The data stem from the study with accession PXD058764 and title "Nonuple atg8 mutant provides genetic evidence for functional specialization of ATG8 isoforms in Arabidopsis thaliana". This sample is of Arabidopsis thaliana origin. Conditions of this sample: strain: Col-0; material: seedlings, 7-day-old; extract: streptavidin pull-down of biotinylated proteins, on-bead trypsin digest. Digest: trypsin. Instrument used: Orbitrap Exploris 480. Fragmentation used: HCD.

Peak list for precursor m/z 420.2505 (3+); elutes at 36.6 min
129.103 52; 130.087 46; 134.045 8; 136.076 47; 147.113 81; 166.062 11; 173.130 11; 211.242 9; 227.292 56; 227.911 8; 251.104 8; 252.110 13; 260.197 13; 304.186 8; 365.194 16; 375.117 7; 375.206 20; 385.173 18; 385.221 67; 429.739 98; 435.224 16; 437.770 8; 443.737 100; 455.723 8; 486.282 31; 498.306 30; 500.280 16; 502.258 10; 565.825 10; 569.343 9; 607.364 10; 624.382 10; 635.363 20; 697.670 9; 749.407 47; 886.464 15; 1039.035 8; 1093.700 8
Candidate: RLDLHNHILK
Confidence: 99%
Alternative assignments: nothing close
PTMs: none
Chemical formula: C56H95N19O14
Precursor mass error: -0.7 ppm
Intensity explained: 64%
Measured neutral mass: 1257.730 Da
Fragment ions:
129.103 52 (y1-H2O); 130.087 46 (y1-NH3); 134.045 8 (none); 136.076 47 (none); 147.113 81 (y1); 166.062 11 (none); 173.130 11 (none); 211.242 9 (none); 227.292 56 (none); 227.911 8 (none); 251.104 8 (none); 252.110 13 (internal HN); 260.197 13 (y2); 304.186 8 (y5-NH3(2+)); 365.194 16 (internal LHN); 375.117 7 (none); 375.206 20 (b6(2+)); 385.173 18 (none); 385.221 67 (b3); 429.739 98 (none); 435.224 16 (b7-NH3(2+)); 437.770 8 (y7(2+)); 443.737 100 (b7(2+)); 455.723 8 (none); 486.282 31 (y8-H2O(2+)); 498.306 30 (b4); 500.280 16 (b8(2+)); 502.258 10 (none); 565.825 10 (none); 569.343 9 (none); 607.364 10 (y5-NH3); 624.382 10 (y5); 635.363 20 (b5); 697.670 9 (none); 749.407 47 (b6); 886.464 15 (b7); 1039.035 8 (none); 1093.700 8 (none)